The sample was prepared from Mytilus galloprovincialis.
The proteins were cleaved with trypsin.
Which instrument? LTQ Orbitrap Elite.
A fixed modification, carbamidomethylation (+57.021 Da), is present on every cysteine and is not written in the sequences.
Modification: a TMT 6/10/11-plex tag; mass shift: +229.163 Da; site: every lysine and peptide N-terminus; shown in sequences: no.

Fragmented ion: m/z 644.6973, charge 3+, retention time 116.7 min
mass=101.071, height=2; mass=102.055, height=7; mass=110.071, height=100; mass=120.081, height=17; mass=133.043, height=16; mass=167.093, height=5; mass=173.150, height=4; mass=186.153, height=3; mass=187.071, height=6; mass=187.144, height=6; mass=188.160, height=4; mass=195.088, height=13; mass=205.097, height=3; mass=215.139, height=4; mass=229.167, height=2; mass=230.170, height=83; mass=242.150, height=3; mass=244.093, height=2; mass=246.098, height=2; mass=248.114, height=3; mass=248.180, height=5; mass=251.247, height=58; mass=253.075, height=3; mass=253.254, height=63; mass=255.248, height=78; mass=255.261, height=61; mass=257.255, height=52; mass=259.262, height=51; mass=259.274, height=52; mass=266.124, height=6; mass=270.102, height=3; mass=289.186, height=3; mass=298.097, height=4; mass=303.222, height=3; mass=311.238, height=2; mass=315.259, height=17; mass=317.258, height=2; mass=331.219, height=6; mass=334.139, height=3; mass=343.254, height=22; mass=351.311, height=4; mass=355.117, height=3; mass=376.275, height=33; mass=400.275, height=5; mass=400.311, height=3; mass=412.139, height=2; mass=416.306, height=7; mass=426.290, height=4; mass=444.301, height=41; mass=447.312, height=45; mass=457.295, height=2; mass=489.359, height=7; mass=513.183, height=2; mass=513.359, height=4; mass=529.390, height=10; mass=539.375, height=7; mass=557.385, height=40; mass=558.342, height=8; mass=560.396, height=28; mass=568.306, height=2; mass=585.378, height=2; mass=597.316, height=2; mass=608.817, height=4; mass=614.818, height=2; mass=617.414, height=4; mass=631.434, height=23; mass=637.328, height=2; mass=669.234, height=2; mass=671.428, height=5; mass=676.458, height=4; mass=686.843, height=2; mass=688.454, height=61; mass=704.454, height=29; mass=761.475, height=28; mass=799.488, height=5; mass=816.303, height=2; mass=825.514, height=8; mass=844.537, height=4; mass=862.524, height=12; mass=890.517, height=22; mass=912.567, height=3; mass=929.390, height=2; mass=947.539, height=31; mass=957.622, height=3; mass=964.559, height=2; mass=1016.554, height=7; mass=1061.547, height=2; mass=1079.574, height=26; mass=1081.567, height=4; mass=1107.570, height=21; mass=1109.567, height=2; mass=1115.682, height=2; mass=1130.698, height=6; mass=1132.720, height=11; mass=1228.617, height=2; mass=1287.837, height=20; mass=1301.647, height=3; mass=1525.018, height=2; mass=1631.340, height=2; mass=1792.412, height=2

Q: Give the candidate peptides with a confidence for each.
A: ITIFGEGCHGALAK (0.99)

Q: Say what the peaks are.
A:
102.055 imm E
110.071 imm H
120.081 imm F
133.043 imm C(cam)
167.093 HG-CO internal
187.071 GE internal
187.144 TI-CO internal
195.088 HG internal
205.097 FG internal
215.139 TI internal
230.170 tag ion
242.150 GAL internal
244.093 GEG internal
266.124 HGA internal
270.102 CH-CO internal
298.097 CH internal
315.259 a1
334.139 FGE internal
343.254 b1
355.117 GCH internal
376.275 y1
412.139 GCHG internal
416.306 a2
426.290 b2-H2O
444.301 b2
447.312 y2
529.390 a3
539.375 b3-H2O
557.385 b3
560.396 y3
614.818 y10++
631.434 y4
671.428 y5-NH3
676.458 a4
686.843 b11++
688.454 y5
704.454 b4
761.475 b5
825.514 y6
862.524 a6
890.517 b6
947.539 b7
1079.574 a8
1107.570 b8
1301.647 b10

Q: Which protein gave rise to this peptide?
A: Electron transfer flavoprotein-ubiquinone oxidoreductase (MGAL_10B066742, A0A8B6ECM9), residues 228 to 241.

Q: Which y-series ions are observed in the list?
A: y1, y2, y3, y4, y5, y6 and y10.

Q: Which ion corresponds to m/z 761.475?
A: That peak, m/z 761.475, is b5: the first 5 residues (ITIFG), charge 1+.

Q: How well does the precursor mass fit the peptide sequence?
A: Since the calculated m/z is 644.6974, the error works out to -0.2 ppm.